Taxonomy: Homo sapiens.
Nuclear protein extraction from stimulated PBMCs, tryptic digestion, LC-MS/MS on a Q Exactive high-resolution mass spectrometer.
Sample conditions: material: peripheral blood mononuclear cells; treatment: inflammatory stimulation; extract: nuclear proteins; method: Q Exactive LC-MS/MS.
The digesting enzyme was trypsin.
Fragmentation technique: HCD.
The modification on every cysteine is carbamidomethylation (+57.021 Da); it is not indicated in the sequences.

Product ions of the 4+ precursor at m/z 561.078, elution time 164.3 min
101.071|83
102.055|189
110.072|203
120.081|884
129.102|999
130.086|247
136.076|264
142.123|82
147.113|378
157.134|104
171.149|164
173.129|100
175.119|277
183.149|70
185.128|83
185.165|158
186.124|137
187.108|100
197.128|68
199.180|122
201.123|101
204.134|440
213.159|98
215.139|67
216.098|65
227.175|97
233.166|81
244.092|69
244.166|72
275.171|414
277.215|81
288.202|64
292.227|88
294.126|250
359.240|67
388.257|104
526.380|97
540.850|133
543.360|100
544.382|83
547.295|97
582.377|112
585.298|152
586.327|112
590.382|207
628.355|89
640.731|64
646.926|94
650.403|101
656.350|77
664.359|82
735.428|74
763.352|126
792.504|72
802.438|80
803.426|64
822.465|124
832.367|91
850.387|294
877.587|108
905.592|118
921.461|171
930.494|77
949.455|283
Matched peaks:
120.08 → imm F
129.10 → y1-H2O
130.09 → y1-NH3
147.11 → y1
157.13 → IA-CO internal
185.13 → IA internal
185.17 → VI-CO internal
186.12 → y2-H2O
187.11 → y2-NH3
199.18 → LI-CO internal
204.13 → y2
213.16 → VI internal
227.18 → LI internal
275.17 → y3
294.13 → a2
388.26 → y4
540.85 → y10(2+)
590.38 → y11(2+)
640.73 → y18(3+)
646.93 → y12(2+)
763.35 → b6
850.39 → b7
921.46 → a8
949.46 → b8
Putative peptide: [Carbamyl]-MFLRGDSVIVVLRNPLIAGK
Estimated confidence: very high, 99%
Mods: carbamylation on the N-terminus
Elemental formula: C101H173N29O26S
Calculated monoisotopic mass: 2240.2827 Da
Intensity explained: 59%
Protein: Small nuclear ribonucleoprotein Sm D2 (SNRPD2, P62316)
Residues: 99-118
Protein's organism: Homo sapiens
Precursor neutral mass: 2240.283 Da